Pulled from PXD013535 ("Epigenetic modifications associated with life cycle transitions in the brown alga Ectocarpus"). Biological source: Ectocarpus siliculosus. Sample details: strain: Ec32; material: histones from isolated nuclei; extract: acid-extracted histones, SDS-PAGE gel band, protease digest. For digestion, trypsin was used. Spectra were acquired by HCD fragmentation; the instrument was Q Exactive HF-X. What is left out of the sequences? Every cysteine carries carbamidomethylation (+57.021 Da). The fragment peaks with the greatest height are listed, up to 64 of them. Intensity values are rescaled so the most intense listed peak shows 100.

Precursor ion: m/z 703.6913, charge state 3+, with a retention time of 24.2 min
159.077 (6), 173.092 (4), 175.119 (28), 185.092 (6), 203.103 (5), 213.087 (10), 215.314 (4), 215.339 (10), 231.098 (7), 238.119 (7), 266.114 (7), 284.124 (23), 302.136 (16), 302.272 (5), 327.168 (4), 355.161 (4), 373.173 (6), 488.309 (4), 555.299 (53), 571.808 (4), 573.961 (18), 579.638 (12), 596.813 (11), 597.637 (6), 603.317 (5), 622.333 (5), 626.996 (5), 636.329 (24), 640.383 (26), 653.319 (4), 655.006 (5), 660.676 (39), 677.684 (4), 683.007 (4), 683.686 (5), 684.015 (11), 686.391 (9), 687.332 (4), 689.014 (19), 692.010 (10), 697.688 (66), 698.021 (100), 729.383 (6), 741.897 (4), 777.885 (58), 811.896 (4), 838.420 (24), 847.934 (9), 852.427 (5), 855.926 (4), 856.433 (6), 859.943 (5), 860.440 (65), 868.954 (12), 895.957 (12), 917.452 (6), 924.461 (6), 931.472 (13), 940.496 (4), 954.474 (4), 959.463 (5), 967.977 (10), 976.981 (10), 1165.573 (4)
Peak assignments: 173.092 = int(TA); 175.119 = y1; 203.103 = a2; 213.087 = b2-H2O; 231.098 = b2; 284.124 = b3-H2O; 302.136 = b3; 355.161 = b4-H2O; 373.173 = b4; 555.299 = y5; 596.813 = y11 2+; 603.317 = y16 3+; 626.996 = y17 3+; 636.329 = b11 2+; 660.676 = y18 3+; 697.688 = precursor-H2O 3+; 698.021 = precursor-NH3 3+; 777.885 = b14 2+; 838.420 = y8; 855.926 = b16 2+; 856.433 = b16 2+ 13C; 859.943 = y15-H2O 2+; 860.440 = y15-NH3 2+; 868.954 = y15 2+; 895.957 = y16-NH3 2+; 917.452 = b8; 924.461 = b17 2+; 931.472 = y17-NH3 2+; 959.463 = b18-NH3 2+; 967.977 = b18 2+
Peptide: ETAAPYQRPTRPADGVHSR (firm)
PTMs: none
Share of listed intensity explained: 72%
Bonds covered: 10 of 18
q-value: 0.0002
Source protein: RRM domain-containing protein (Esi_0370_0009, D8LLT1)
Protein positions: 81-99
Taxon: Ectocarpus siliculosus
Measured neutral mass: 2108.052 Da